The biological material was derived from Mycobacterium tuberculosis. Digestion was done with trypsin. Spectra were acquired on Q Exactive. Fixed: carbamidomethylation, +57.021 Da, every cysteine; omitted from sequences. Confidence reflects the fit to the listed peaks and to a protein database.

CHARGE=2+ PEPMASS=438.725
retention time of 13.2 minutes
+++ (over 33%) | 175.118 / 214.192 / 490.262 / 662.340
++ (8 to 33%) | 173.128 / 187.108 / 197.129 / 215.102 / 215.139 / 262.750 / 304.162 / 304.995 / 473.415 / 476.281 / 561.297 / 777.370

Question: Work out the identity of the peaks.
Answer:
m/z 175.12: y1
m/z 490.26: y4
m/z 561.30: y5
m/z 662.34: y6
m/z 777.37: y7
m/z 215.10: b2
m/z 187.11: a2

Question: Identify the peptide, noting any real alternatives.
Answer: VDTATVDR (99%)

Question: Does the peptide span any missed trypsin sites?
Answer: There are none.